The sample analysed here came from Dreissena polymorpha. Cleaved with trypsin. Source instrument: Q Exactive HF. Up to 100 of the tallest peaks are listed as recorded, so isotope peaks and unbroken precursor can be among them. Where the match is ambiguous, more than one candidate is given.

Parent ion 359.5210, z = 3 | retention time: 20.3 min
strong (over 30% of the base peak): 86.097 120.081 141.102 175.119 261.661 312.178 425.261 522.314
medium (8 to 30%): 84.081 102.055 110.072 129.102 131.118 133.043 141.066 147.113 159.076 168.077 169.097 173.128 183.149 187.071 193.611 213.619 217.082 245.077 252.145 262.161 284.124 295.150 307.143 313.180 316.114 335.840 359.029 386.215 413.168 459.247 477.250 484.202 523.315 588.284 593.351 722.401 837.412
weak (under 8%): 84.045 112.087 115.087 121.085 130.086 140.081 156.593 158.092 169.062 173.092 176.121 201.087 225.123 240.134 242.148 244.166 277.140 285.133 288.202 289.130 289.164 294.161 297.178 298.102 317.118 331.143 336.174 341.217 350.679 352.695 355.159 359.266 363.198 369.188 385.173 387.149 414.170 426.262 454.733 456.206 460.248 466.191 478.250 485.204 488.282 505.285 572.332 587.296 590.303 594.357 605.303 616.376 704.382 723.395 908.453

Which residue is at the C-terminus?
R = arginine.

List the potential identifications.
1) APADEAPIHR, 99%

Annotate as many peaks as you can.
86.097 [immonium L/I] | 522.314 [y4] | 175.119 [y1] | 312.178 [y2] | 141.102 [a2] | 261.661 [y4^2] | 425.261 [y3] | 169.097 [b2] | 593.351 [y5] | 284.124 [PAD internal] | 484.202 [b5] | 523.315 [y4 13C] | 245.077 [DE internal] | 187.071 [AD internal] | 316.114 [ADE internal] | 413.168 [PADE internal] | 110.072 [immonium H] | 262.161 [y4^2 13C] | 102.055 [immonium E] | 295.150 [y2-NH3] | 722.401 [y6] | 159.076 [AD-CO internal] | 837.412 [y7] | 313.180 [y2 13C] | 335.840 [y9^3] | 217.082 [DE-CO internal] | 352.695 [y6-H2O^2] | 158.092 [y1-NH3] | 201.087 [EA internal] | 594.357 [y5 13C] | 156.593 [y2^2] | 176.121 [y1 13C] | 84.045 [immonium E-H2O] | 426.262 [y3 13C] | 112.087 [immonium R-NH3] | 456.206 [a5] | 505.285 [y4-NH3] | 704.382 [y6-H2O] | 485.204 [b5 13C] | 908.453 [y8] | 240.134 [b3] | 297.178 [y5^2] | 414.170 [PADE internal 13C] | 355.159 [b4] | 173.092 [EA-CO internal] | 454.733 [y8^2] | 336.174 [y9^3 13C] | 387.149 [ADEA internal] | 317.118 [ADE internal 13C] | 298.102 [ADE-H2O internal] | 466.191 [b5-H2O]